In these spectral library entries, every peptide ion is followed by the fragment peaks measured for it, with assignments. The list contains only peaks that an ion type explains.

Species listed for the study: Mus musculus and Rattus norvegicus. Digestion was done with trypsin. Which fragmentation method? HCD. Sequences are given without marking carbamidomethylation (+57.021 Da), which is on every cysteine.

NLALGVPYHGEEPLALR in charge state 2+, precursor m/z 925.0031
Peak: 110.071 / 10 = immonium H
Peak: 136.075 / 11 = immonium Y
Peak: 175.119 / 22 = y1
Peak: 200.139 / 14 = a2
Peak: 228.134 / 42 = b2
Peak: 299.172 / 30 = b3
Peak: 452.248 / 11 = b5-NH3
Peak: 469.274 / 19 = b5
Peak: 511.273 / 13 = y9++
Peak: 568.344 / 8 = b6
Peak: 569.372 / 17 = y5
Peak: 641.333 / 33 = y11++
Peak: 884.483 / 22 = y8
Peak: 1021.539 / 11 = y9
Peak: 1281.655 / 100 = y11
Peak: 1437.732 / 13 = y13
Peak: 1438.743 / 16 = y13 isotope
Posterior probability: 99%

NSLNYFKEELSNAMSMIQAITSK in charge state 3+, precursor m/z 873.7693
Peak: 102.054 / 9 = immonium E
Peak: 104.053 / 16 = immonium M
Peak: 120.081 / 37 = immonium F
Peak: 129.102 / 26 = y1-H2O
Peak: 136.076 / 19 = immonium Y
Peak: 147.113 / 17 = y1
Peak: 159.092 / 21 = y3-H2O++
Peak: 173.129 / 11 = SL-CO internal
Peak: 174.087 / 16 = a2
Peak: 184.072 / 11 = b2-H2O
Peak: 201.124 / 9 = SL internal
Peak: 202.083 / 46 = b2
Peak: 215.138 / 13 = IT internal
Peak: 228.134 / 15 = LN internal
Peak: 234.145 / 24 = y2
Peak: 242.151 / 11 = IQ internal
Peak: 273.120 / 12 = SNA internal
Peak: 297.155 / 19 = b3-H2O
Peak: 298.138 / 24 = b3-NH3
Peak: 315.166 / 30 = b3
Peak: 335.191 / 53 = y3
Peak: 429.206 / 19 = b4
Peak: 448.274 / 24 = y4
Peak: 519.313 / 32 = y5
Peak: 554.263 / 10 = b9-H2O++
Peak: 563.267 / 10 = b9++
Peak: 592.277 / 22 = b5
Peak: 647.372 / 29 = y6
Peak: 711.341 / 11 = b12-H2O++
Peak: 739.344 / 18 = b6
Peak: 746.852 / 12 = b13-H2O++
Peak: 755.861 / 23 = b13++
Peak: 760.454 / 50 = y7
Peak: 891.497 / 37 = y8
Peak: 978.530 / 100 = y9
Peak: 1109.566 / 59 = y10
Peak: 1125.513 / 20 = b9
Peak: 1180.616 / 15 = y11
Peak: 1381.666 / 13 = y13
Posterior probability: 99%

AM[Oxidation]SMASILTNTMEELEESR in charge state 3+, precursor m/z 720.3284
Peak: 102.055 / 12 = immonium E
Peak: 104.053 / 35 = immonium M
Peak: 175.119 / 49 = y1
Peak: 201.123 / 15 = SI internal
Peak: 205.100 / 13 = TM-CO internal
Peak: 216.098 / 18 = TN internal
Peak: 219.079 / 44 = b2
Peak: 233.094 / 12 = TM internal
Peak: 262.151 / 33 = y2
Peak: 288.100 / 16 = b3-H2O
Peak: 306.112 / 17 = b3
Peak: 391.192 / 29 = y3
Peak: 520.234 / 40 = y4
Peak: 633.319 / 53 = y5
Peak: 690.294 / 17 = b7-H2O
Peak: 708.307 / 12 = b7
Peak: 762.363 / 47 = y6
Peak: 891.402 / 100 = y7
Peak: 1022.440 / 46 = y8
Peak: 1123.488 / 32 = y9
Peak: 1219.528 / 11 = y10-H2O
Peak: 1220.526 / 14 = y10-H2O isotope
Peak: 1237.531 / 21 = y10
Peak: 1320.578 / 10 = y11-H2O
Peak: 1321.574 / 13 = y11-H2O isotope
Peak: 1338.578 / 21 = y11
Posterior probability: 99%